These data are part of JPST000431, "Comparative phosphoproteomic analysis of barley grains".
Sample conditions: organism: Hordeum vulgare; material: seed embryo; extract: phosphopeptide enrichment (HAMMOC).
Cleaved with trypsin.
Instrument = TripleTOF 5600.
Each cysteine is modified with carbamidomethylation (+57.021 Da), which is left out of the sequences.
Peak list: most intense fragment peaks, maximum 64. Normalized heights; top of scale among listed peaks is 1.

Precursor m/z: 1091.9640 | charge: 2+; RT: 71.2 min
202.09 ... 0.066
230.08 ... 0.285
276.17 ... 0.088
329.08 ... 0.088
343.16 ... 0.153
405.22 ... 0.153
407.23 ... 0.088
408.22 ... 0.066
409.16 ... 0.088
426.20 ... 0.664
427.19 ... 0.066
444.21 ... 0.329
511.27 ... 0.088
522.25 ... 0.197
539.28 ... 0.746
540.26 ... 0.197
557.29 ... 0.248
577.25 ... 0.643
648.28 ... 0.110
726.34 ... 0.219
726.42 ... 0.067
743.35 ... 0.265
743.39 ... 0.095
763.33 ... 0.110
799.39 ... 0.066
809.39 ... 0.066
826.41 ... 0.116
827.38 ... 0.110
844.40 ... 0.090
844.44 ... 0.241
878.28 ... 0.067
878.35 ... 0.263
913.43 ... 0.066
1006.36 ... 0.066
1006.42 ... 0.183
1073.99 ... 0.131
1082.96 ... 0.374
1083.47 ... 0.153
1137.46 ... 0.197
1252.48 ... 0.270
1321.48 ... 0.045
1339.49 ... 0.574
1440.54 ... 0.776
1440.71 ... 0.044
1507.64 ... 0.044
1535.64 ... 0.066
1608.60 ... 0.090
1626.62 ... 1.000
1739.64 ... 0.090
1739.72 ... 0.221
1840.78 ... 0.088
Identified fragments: 276.17 y2, 405.22 y3, 577.25 y5, 763.33 y7, 878.35 y8, 1006.42 y9, 1137.46 y10, 1252.48 y11, 1339.49 y12, 1440.54 y13, 1626.62 y14, 1739.72 y15, 1840.78 y16, 230.08 b2, 343.16 b3, 444.21 b4, 557.29 b5, 743.39 b6, 1535.64 b13, 1321.48 y12-H2O, 1608.60 y14-H2O, 426.20 b4-H2O, 427.19 b4-NH3, 539.28 b5-H2O, 540.26 b5-NH3, 726.34 b6-NH3, 826.41 b7-H2O, 827.38 b7-NH3, 913.43 b8-H2O, 1507.64 a13, 1082.96 prec-H2O++, 1083.47 prec-NH3++
Sequence: DNLTLWTSDMQDDAGDETR
P(correct): 99%
Molecular formula: C88H135N25O38S; Share of listed intensity explained: 81%; Cleavages seen: 15 of 18; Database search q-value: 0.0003; Measured neutral mass: 2181.913 Da; Order not shown by the fragments: D1-N2, G15-D16, T18-R19